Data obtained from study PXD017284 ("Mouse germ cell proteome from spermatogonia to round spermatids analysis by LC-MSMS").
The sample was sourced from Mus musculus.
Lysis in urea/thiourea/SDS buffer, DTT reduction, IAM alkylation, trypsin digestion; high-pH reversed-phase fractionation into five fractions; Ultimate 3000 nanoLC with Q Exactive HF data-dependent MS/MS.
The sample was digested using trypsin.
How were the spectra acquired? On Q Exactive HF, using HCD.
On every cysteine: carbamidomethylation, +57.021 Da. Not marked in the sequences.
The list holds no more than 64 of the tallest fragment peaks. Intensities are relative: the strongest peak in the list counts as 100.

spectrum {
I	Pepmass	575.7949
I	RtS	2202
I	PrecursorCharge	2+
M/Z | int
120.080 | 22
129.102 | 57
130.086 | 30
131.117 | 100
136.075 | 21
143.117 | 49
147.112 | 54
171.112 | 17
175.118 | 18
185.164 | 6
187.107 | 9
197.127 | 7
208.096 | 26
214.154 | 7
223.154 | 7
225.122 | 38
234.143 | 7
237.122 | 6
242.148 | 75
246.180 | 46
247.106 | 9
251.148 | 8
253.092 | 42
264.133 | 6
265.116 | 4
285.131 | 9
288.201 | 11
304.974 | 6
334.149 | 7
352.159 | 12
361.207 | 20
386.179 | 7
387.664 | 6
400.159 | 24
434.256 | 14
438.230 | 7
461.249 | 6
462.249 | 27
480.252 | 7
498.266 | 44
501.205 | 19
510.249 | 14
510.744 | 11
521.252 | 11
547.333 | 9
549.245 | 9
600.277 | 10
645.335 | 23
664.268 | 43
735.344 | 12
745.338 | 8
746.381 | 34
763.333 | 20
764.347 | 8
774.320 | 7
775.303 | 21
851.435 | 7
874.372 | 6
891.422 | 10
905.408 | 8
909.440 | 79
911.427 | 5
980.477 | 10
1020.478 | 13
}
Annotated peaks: 147.112 is y1, 246.180 is y2, 361.207 is y3, 498.266 is y4, 645.335 is y5, 746.381 is y6, 909.440 is y7, 242.148 is b2, 905.408 is b7, 129.102 is y1-H2O, 130.086 is y1-NH3, 480.252 is y4-H2O, 891.422 is y7-H2O, 1020.478 is y8-NH3, 510.249 is y8-H2O++, 510.744 is y8-NH3++, 225.122 is b2-NH3, 214.154 is a2, 237.122 is int(YT-CO), 247.106 is int(YT-H2O), 253.092 is int(HD), 265.116 is int(YT), 285.131 is int(FH), 352.159 is int(HDV), 386.179 is int(TFH), 400.159 is int(FHD), 501.205 is int(TFHD), 549.245 is int(YTFH), 120.080 is Imm-F, 136.075 is Imm-Y
Candidate sequences:
1. LQYTFHDVK, probability 0.99
Chemical formula: C54H79N13O15
Mass error: -5.7 ppm
Explained intensity: 59%
Precursor neutral mass: 1149.575 Da
Residues whose order the peaks leave open: L1-Q2